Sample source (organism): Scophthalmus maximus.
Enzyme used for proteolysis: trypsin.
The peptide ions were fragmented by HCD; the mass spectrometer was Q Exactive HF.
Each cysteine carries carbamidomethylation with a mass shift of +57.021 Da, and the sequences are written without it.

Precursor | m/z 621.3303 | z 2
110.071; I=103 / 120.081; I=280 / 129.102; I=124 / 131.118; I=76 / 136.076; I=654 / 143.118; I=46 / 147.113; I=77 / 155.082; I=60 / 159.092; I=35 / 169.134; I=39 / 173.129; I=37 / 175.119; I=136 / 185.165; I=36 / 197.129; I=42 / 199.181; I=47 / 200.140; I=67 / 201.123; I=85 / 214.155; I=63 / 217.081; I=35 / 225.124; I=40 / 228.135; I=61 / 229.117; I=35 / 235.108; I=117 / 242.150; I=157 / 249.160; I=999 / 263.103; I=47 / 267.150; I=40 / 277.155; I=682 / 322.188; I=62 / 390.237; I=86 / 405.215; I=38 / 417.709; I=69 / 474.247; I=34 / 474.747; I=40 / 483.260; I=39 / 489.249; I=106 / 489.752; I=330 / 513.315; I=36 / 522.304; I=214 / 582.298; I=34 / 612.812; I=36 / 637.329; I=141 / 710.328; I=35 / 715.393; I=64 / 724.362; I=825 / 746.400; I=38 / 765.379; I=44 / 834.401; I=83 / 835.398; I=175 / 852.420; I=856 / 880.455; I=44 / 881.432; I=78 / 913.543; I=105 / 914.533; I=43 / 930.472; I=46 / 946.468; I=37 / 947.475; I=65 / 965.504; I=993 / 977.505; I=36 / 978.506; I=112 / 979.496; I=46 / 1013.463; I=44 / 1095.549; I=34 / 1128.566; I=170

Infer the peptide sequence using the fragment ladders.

For precursor m/z 621.3303 and charge 2+: neutral mass 1240.646 Da.

y ladder (C-terminus first), start = water + proton (19.018):
y1 175.119: +156.101 = R
y2 322.188: +147.069 = F
y4 522.304: +200.116 = possibly L/I + S, or T + V (order not shown)
y5 637.329: +115.025 = D
y6 724.362: +87.033 = S
y7 852.420: +128.058 = Q
y8 965.504: +113.084 = L/I
y9 1128.566: +163.062 = Y
Difference between MH+ and the last y ion: 113.09 = L/I

b ions, from the N-terminus, starting at a proton (1.007):
b2 277.155: +276.148 = possibly L/I + Y (order not shown)
b3 390.237: +113.082 = L/I

So far the sequence reads LYLQSD{200.116}FR, with masses in place of the unread parts. Read L as L or I.

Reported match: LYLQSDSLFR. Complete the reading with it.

Gap 200.116 -> SL (200.116)
Whole peptide: calculated 1240.645 Da, measured 1240.646.

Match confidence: 99%
Peak assignments: immonium F (120.081) | immonium Y (136.076) | int. SL-CO (173.129) | y1 (175.119) | int. SL (201.123) | int. LQ-CO (214.155) | int. LQ (242.150) | a2 (249.160) | b2 (277.155) | y2 (322.188) | b3 (390.237) | int. YLQ (405.215) | y7-H2O++ (417.709) | y8-H2O++ (474.247) | y8-NH3++ (474.747) | y8++ (483.260) | y4 (522.304) | p-NH3++ (612.812) | y5 (637.329) | y6 (724.362) | y7-H2O (834.401) | y7-NH3 (835.398) | y7 (852.420) | y8 (965.504) | y9 (1128.566)